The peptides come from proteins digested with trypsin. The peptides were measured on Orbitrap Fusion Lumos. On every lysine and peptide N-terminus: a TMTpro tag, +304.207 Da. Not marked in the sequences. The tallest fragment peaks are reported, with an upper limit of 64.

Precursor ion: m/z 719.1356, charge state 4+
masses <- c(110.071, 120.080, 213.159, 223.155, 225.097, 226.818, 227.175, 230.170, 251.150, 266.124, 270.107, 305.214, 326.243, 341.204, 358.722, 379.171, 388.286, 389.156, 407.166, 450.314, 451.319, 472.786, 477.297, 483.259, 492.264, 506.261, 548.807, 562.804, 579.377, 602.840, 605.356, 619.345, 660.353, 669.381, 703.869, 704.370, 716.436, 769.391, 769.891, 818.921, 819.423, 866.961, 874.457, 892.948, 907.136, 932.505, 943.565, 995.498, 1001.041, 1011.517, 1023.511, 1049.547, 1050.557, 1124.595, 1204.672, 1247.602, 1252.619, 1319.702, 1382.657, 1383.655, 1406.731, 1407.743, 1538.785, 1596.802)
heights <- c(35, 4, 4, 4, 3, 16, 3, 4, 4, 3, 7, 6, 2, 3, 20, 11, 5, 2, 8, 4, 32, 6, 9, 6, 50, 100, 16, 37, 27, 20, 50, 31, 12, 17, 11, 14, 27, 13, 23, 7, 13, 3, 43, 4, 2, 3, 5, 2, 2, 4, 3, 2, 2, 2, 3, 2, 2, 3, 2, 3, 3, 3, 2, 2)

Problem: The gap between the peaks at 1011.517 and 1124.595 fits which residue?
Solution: The separation is 113.078, consistent with leucine or isoleucine (L/I) at residue mass 113.084.

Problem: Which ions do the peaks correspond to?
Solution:
ion	m/z
y1 +K	451.32
y2 +Q	579.38
y3 +H	716.44
y3²⁺	358.72
y6 +GGI	943.57
y9 +GGF	1204.67
y9²⁺	602.84
y10 +N[+0.9840]	1319.70
y10²⁺	660.35
y11 +S	1406.73
y11²⁺	703.87
y12²⁺ +M	769.39
y13²⁺ +V	818.92
b2 +TA	477.30
b3 +Q	605.36
b6 +PGD	874.46
b7 +H	1011.52
b7²⁺	506.26
b8 +I	1124.60
b8²⁺	562.80
b9²⁺ +L	619.35
y14-NH3²⁺	866.96
y17-NH3²⁺	1049.55
internal LV	213.16
internal HI-CO	223.16
internal IL	227.18
internal HI	251.15
internal HQ	266.12
internal PGD	270.11
internal ILV	326.24
internal PGDH	407.17
imm. H	110.07
imm. F	120.08
whole tag	305.21
y11²⁺ isotope	704.37
y12²⁺ isotope	769.89
y13²⁺ isotope	819.42
y11 isotope	1407.74

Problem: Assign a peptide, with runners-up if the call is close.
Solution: TAQPGDHILVMSN[+0.9840]GGFGGIHQK (very high, 99%)

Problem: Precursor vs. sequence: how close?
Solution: The calculated m/z comes out at 719.1360, for an error of -0.6 ppm.